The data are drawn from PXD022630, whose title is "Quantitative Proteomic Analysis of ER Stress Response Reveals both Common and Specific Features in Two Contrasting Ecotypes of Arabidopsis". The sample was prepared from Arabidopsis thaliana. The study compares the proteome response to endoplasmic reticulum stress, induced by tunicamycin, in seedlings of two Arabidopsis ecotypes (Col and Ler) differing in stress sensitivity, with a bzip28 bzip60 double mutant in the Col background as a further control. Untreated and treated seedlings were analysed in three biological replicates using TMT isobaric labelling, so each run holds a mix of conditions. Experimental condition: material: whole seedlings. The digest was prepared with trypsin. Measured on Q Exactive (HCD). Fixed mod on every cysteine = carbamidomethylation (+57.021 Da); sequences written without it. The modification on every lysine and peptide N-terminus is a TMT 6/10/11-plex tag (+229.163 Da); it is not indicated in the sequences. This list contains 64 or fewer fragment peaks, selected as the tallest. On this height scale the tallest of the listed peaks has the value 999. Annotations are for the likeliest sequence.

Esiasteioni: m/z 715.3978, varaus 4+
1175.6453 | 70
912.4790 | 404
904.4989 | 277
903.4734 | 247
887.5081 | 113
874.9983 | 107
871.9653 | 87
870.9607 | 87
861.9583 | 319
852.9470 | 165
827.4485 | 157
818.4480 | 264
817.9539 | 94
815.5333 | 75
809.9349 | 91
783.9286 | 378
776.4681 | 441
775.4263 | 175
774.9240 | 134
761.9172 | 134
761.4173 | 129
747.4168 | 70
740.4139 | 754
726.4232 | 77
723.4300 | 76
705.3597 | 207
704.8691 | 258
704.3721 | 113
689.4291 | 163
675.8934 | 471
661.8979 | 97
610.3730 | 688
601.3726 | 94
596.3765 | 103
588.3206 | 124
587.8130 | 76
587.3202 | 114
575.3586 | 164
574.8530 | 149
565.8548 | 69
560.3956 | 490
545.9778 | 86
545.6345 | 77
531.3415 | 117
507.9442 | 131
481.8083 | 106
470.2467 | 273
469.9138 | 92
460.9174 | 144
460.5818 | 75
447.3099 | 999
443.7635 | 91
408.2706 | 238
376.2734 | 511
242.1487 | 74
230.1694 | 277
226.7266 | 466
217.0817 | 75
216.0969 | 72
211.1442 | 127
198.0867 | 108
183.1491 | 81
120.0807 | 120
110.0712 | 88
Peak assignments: 376.2734 -> y(1); 447.3099 -> y(2); 560.3956 -> y(3); 689.4291 -> y(4); 776.4681 -> y(5); 815.5333 -> b(3); 408.2706 -> b(3)^2+; 481.8083 -> b(4)^2+; 531.3415 -> b(5)^2+; 574.8530 -> b(6)^2+; 610.3730 -> b(7)^2+; 675.8934 -> b(8)^2+; 740.4139 -> b(9)^2+; 783.9286 -> b(10)^2+; 827.4485 -> b(11)^2+; 870.9607 -> b(12)^2+; 443.7635 -> y(6)-18^2+; 565.8548 -> b(6)-18^2+; 601.3726 -> b(7)-18^2+; 774.9240 -> b(10)-18^2+; 818.4480 -> b(11)-18^2+; 861.9583 -> b(12)-18^2+; 912.4790 -> b(13)-18^2+; 198.0867 -> internal QS-18; 216.0969 -> internal QS; 217.0817 -> internal ES; 242.1487 -> internal IQ; 120.0807 -> Imm-F; 230.1694 -> cleaved tag; 575.3586 -> b(6)^2+ M+1; 775.4263 -> b(10)-18^2+ M+1
First choice: LKDFVSAMESSSTIQSEIAK (99%)
PTMs: only the fixed ones; Calculated monoisotopic mass: 2857.5715 Da; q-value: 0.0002; Protein match: Serine hydroxymethyltransferase 1, mitochondrial (SHM1, Q9SZJ5); Position in protein: 472-491; Protein's organism: Arabidopsis thaliana